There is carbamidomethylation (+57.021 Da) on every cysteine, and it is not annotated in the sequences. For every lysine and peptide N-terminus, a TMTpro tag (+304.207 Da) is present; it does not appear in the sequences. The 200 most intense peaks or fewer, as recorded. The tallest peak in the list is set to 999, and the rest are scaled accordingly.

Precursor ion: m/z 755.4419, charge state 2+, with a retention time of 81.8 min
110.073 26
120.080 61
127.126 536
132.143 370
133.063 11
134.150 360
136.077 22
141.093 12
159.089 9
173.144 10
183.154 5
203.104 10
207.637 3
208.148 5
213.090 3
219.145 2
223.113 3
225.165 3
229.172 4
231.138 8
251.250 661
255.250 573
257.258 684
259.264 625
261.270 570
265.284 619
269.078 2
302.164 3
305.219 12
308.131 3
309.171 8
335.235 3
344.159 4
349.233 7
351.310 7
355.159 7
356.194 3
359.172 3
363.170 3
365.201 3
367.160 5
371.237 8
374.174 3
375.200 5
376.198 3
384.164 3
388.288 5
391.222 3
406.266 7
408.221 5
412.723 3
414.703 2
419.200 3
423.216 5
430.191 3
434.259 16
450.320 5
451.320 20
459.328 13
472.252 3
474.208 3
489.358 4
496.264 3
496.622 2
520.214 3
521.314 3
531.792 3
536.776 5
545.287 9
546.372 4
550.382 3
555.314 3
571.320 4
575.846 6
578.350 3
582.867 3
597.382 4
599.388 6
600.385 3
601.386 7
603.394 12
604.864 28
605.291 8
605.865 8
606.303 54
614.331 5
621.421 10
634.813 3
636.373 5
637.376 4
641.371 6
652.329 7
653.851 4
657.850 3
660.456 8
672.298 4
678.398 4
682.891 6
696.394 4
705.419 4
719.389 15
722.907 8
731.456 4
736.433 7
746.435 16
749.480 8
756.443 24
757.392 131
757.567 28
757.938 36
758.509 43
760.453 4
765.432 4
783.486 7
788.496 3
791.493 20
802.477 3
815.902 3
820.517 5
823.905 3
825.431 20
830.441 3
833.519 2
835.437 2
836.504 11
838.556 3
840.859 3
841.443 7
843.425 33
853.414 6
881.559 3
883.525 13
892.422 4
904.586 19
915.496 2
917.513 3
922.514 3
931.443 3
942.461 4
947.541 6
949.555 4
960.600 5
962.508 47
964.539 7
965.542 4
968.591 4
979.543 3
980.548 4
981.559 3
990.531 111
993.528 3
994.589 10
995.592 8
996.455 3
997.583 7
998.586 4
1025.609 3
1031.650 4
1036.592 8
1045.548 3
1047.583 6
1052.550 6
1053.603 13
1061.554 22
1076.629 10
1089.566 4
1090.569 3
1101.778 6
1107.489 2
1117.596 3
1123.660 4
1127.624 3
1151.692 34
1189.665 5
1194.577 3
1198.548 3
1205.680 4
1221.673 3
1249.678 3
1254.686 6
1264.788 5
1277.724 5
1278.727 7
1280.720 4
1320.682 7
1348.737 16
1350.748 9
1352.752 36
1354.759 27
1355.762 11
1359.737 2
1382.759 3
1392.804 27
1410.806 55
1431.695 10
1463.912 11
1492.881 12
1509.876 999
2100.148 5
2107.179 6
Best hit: EDGIPSRK
ID confidence: good
Close rivals: none
Modifications: only the fixed ones | Molecular formula: C53[13C]14H114N14[15N]4O20 | Backbone bonds with an ion: 4 of 7 | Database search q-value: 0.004 | Neutral mass: 1508.869 Da | Order taken from the database: D2-G3, P5-R7
Ion assignments: 451.32 (y1), 791.49 (y4), 904.59 (y5), 1076.63 (y7), 434.26 (b1), 606.30 (b3), 719.39 (b4), 406.27 (a1), 746.44 (prec-H2O^2), 1509.88 (prec), 127.13 (tag reporter), 132.14 (tag reporter), 134.15 (tag reporter)

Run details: Taxon: Cricetulus griseus. Sample conditions: run type: fraction series; strain: CHO-K1 GS; material: cells; extract: tryptic peptides, high pH reversed-phase fraction; fraction: fraction 2. The protease used was trypsin. Tandem mass spectra were obtained on timsTOF Pro.